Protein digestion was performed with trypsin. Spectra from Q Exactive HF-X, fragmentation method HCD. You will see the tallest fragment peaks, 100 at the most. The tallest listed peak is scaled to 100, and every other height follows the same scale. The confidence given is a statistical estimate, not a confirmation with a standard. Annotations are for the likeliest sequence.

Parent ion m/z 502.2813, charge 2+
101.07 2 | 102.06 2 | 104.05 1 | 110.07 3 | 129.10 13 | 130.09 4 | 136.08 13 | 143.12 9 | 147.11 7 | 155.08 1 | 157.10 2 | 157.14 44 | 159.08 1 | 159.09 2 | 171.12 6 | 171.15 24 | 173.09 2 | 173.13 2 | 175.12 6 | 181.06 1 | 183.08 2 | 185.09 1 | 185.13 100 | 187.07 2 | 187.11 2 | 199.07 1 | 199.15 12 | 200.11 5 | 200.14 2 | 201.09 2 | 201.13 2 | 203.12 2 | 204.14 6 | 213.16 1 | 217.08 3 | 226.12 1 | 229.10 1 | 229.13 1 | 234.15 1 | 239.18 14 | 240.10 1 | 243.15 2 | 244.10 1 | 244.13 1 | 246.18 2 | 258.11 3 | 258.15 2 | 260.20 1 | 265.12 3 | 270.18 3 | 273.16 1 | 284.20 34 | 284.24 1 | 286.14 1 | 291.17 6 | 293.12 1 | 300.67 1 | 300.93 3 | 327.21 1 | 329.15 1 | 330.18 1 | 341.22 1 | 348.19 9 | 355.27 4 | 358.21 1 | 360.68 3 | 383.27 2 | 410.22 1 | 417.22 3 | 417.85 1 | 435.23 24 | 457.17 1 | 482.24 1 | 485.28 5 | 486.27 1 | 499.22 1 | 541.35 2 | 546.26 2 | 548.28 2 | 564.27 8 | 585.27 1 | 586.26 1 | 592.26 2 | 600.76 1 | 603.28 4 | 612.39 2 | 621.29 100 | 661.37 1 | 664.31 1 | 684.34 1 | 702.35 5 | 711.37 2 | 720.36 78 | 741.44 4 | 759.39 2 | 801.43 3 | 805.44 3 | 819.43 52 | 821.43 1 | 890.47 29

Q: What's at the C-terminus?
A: Lysine, i.e. K.

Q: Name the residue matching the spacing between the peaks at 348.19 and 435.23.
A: Here the gap is 87.04, a match for serine (S) with its residue mass of 87.03.

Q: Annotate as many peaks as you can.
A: 147.11 = y1+ +K | 204.14 = y2+ +G | 291.17 = y3+ +S | 348.19 = y4+ +G | 435.23 = y5+ +S | 564.27 = y6+ +E | 621.29 = y7+ +G | 720.36 = y8+ +V | 360.68 = y8++ | 819.43 = y9+ +V | 410.22 = y9++ | 890.47 = y10+ +A | 185.13 = b2+ +IA | 284.20 = b3+ +V | 383.27 = b4+ +V | 129.10 = y1-H2O+ | 130.09 = y1-NH3+ | 187.11 = y2-NH3+ | 273.16 = y3-H2O+ | 330.18 = y4-H2O+ | 417.22 = y5-H2O+ | 546.26 = y6-H2O+ | 603.28 = y7-H2O+ | 702.35 = y8-H2O+ | 801.43 = y9-H2O+ | 157.14 = a2+ | 355.27 = a4+ | 143.12 = internal AV-CO | 157.10 = internal VG | 159.08 = internal GE-CO | 171.12 = internal AV | 171.15 = internal VV-CO | 187.07 = internal GE | 199.07 = internal ES-H2O | 199.15 = internal VV | 217.08 = internal ES | 270.18 = internal AVV | 286.14 = internal VGE | 327.21 = internal AVVG | 102.06 = imm(E)

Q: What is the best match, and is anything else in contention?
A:
* IAVVGESGSGK - very strong